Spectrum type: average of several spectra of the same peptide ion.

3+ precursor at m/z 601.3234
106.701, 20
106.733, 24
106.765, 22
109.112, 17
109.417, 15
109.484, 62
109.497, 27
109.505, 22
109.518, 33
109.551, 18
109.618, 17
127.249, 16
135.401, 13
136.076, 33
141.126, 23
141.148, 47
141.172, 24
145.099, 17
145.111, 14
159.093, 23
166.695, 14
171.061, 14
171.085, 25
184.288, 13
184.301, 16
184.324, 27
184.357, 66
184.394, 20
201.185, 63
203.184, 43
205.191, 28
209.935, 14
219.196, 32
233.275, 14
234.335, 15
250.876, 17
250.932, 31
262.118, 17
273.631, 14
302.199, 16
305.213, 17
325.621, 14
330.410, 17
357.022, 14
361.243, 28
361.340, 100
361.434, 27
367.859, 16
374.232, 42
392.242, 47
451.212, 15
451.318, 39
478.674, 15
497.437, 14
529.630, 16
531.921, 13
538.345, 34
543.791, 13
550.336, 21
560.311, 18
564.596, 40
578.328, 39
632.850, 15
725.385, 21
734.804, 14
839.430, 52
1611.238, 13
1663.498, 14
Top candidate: [+304.2054]-SWFNFMFSK[+304.2054], 99%
Modified residues: an iTRAQ 8-plex tag on the N-terminus and an iTRAQ 8-plex tag on K9; Matched intensity: 18%; Bond coverage: 6 of 8; Source protein: Acetyl-coenzyme A carboxylase carboxyl transferase subunit beta, chloroplastic (accD, P56765); Location: 4-12; Organism: Arabidopsis thaliana
Identified fragments:
451.318 → y1 +K[+304.2054]
538.345 → y2 +S
392.242 → b1 +[+304.2054]-S
578.328 → b2 +W
725.385 → b3 +F
839.430 → b4 +N
560.311 → b2-H2O
550.336 → a2
159.093 → imm W
305.213 → cleaved tag

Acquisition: Sample origin: Arabidopsis thaliana. Fragmentation method: HCD.